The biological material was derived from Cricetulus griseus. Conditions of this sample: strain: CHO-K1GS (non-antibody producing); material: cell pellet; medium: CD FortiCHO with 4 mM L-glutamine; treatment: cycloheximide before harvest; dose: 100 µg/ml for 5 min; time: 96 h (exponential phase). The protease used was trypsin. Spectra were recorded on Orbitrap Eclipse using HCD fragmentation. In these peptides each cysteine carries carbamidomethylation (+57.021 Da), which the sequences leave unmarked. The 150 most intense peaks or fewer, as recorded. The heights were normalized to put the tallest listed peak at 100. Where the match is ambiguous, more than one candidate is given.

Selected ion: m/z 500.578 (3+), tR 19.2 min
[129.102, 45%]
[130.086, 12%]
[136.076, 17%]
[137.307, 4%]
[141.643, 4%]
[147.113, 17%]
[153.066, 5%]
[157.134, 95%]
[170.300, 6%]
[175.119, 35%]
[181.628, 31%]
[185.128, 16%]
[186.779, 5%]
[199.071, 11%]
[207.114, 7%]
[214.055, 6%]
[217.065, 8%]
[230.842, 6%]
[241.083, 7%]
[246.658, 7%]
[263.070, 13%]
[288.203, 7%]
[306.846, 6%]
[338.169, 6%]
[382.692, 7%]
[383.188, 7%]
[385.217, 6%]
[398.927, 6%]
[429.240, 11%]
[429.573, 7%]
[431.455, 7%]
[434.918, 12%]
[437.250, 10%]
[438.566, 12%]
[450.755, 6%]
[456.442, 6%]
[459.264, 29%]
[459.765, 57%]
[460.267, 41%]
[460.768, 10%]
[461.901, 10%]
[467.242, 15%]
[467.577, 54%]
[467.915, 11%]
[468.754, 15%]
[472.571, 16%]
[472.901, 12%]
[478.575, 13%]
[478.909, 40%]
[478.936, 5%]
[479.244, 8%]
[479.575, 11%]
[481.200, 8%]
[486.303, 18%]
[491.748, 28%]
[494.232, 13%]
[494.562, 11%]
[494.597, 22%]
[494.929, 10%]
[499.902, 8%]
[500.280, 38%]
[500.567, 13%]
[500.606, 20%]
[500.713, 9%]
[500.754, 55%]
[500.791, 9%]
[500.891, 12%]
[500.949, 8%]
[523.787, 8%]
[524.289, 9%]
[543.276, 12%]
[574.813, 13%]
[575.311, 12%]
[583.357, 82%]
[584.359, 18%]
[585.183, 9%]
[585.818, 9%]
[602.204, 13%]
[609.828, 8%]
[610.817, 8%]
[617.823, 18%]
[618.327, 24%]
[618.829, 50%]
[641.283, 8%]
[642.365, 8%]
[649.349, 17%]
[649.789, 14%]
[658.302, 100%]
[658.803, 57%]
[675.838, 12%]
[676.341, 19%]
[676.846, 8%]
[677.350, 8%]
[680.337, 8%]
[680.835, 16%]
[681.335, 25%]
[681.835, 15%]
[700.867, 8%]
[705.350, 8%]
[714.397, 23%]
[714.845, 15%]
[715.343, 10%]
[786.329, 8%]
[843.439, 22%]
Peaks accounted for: 147.113 y1; 486.303 y4; 583.357 y5; 714.397 y6; 843.439 y7; 543.276 y9++; 658.302 y11++; 714.845 y12++; 185.128 b2; 786.329 b7; 129.102 y1-H2O; 130.086 y1-NH3; 649.789 y11-NH3++; 157.134 a2; 437.250 PPNK internal; 584.359 y5 isotope; 658.803 y11++ isotope; 715.343 y12++ isotope
ID: AIDDNQEMPPNKK
Confidence in the match: very strong
Modified residues: none | Calculated monoisotopic mass: 1498.7086 Da | Matched intensity: 32% | Backbone bonds with an ion: 8 of 12 | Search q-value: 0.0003 | Observed mass: 1498.712 Da | Stretches of unproven order: N5-Q6, P10-K12